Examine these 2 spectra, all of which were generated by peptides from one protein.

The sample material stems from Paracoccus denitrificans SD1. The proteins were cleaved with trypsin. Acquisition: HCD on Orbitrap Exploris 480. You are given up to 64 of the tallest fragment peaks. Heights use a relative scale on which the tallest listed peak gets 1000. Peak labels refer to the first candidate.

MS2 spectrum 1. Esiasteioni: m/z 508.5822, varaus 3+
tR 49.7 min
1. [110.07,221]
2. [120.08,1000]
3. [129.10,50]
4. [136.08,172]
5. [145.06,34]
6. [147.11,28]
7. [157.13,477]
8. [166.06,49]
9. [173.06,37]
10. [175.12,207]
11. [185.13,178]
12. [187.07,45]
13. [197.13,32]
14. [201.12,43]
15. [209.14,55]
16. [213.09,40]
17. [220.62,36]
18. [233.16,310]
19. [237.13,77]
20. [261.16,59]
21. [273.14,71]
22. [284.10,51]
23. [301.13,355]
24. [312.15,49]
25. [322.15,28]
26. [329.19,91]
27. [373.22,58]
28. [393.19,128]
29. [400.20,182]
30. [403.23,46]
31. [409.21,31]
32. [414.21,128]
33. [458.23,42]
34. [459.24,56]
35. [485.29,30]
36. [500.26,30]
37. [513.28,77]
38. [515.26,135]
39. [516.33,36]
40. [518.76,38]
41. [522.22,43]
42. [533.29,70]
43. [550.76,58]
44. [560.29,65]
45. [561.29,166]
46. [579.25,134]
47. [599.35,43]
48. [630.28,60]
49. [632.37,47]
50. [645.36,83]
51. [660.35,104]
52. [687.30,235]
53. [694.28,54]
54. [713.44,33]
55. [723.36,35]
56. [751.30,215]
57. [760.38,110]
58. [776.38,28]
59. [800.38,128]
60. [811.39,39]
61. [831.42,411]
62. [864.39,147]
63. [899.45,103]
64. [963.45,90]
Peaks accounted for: {"y1 +R": 175.12, "y2 +M[Oxidation]": 322.15, "y3 +A": 393.19, "y5 +GE": 579.25, "y6 +N[Deamidated]": 694.28, "y7 +G": 751.30, "y8 +L": 864.39, "y9 +V": 963.45, "y10++ +H": 550.76, "b2 +FL": 261.16, "b4 +YH": 561.29, "b5 +V": 660.35, "y3-CH4SO": 329.19, "y4-CH4SO": 458.23, "y5-CH4SO": 515.26, "y6-CH4SO": 630.28, "y7-CH4SO": 687.30, "y9-CH4SO": 899.45, "y10-CH4SO++": 518.76, "a2": 233.16, "a4": 533.29, "internal-GN[Deamidated]-CO": 145.06, "internal-GN[Deamidated]": 173.06, "internal-GE": 187.07, "internal-HV-CO": 209.14, "internal-HV": 237.13, "internal-YH-CO": 273.14, "internal-YH": 301.13, "internal-YHV": 400.20, "internal-LYH": 414.21, "internal-LYHV": 513.28, "imm. H": 110.07, "imm. F": 120.08, "imm. Y": 136.08}
Proposed sequence: FLYHVLGN[Deamidated]GEAM[Oxidation]R - very high

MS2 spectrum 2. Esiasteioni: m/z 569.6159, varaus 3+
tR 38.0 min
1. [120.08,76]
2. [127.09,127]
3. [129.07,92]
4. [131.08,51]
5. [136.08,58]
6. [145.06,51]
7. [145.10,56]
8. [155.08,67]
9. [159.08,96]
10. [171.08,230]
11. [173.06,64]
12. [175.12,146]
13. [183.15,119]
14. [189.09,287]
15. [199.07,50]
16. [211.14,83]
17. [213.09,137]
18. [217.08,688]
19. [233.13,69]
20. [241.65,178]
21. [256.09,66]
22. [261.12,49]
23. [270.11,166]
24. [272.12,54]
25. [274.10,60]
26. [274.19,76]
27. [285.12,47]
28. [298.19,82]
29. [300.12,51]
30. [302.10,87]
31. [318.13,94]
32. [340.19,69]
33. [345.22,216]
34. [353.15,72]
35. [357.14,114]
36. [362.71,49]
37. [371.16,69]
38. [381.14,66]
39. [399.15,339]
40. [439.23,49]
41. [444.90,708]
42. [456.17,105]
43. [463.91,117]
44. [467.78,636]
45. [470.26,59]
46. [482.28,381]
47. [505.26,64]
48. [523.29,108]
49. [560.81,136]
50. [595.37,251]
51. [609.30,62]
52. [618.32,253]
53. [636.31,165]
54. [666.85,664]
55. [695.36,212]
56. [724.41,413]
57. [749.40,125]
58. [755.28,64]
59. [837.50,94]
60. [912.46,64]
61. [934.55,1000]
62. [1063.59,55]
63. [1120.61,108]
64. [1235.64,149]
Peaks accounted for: {"y1 +R": 175.12, "y2 +V": 274.19, "y3 +A": 345.22, "y4 +H": 482.28, "y4++": 241.65, "y5 +I": 595.37, "y5++": 298.19, "y6 +E": 724.41, "y6++": 362.71, "y7 +I": 837.50, "y8 +P": 934.55, "y8++": 467.78, "y9 +E": 1063.59, "y10 +G": 1120.61, "y10++": 560.81, "y11 +N[Deamidated]": 1235.64, "y11++": 618.32, "y12++ +P": 666.85, "y13++ +G": 695.36, "y13+++": 463.91, "b2 +TD": 217.08, "b3 +T": 318.13, "y4-NH3++": 233.13, "y9-H2O++": 523.29, "b2-H2O": 199.07, "b3-H2O": 300.12, "b4-H2O": 357.14, "b8-H2O": 755.28, "a2": 189.09, "internal-GP-CO": 127.09, "internal-TG-CO": 131.08, "internal-N[Deamidated]G-CO": 145.06, "internal-GP": 155.08, "internal-TG": 159.08, "internal-N[Deamidated]G": 173.06, "internal-PI-CO": 183.15, "internal-PI": 211.14, "internal-PN[Deamidated]": 213.09, "internal-DTG-H2O": 256.09, "internal-GPN[Deamidated]": 270.11, "internal-DTG": 274.10, "internal-N[Deamidated]GE": 302.10, "internal-EPI": 340.19, "internal-DTGP": 371.16, "internal-PN[Deamidated]GE": 399.15}
Proposed sequence: TDTGPN[Deamidated]GEPIEIHAVR - very high

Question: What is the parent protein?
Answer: ErfK/YbiS/YcfS/YnhG family protein (Pden_0807, A1B075).

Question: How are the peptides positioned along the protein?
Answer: TDTGPNGEPIEIHAVR (38-53), FLYHVLGNGEAMR (85-97).

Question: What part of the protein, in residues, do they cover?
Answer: Out of 248 residues, 29; that is 12%.